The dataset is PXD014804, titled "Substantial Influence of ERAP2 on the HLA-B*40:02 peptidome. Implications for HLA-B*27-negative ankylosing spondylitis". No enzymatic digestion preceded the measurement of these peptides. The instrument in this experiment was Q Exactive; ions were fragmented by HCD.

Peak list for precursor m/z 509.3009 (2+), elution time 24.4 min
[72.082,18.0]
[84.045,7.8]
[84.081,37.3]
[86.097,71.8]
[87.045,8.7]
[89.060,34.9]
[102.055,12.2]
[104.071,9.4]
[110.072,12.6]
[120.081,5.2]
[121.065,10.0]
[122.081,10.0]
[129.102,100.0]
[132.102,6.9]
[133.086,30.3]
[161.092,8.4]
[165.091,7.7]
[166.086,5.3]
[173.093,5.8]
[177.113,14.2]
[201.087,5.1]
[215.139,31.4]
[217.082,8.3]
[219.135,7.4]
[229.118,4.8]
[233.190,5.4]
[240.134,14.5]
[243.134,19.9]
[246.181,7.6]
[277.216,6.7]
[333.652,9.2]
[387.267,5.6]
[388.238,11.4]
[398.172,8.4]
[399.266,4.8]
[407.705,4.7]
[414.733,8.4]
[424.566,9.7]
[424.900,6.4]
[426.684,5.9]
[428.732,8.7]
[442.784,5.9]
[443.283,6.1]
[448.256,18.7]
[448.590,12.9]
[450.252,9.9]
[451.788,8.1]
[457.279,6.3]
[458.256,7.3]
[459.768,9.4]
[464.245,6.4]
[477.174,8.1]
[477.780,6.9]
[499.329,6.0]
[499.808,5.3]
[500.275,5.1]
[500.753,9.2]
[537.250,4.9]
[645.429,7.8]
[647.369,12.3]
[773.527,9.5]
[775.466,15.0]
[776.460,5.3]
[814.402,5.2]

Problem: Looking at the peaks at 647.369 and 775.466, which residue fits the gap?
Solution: Subtraction gives 128.097, which matches the residue mass of lysine (K) (128.095).

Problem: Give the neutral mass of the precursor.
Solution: Using (m/z − 1.00728) × 2, the mass is 1016.587 Da.

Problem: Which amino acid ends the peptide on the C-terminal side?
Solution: Valine, i.e. V.

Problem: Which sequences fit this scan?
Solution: LEKSVSQKV
Estimated confidence: 98%
Runners-up: -

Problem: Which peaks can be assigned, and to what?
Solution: 86.10 L/I immonium; 84.08 K-NH3 immonium; 215.14 a2; 243.13 b2; 72.08 V immonium; 775.47 y7; 647.37 y6; 102.06 E immonium; 388.24 y7^2+; 84.05 E-H2O immonium; 246.18 y2; 458.26 b4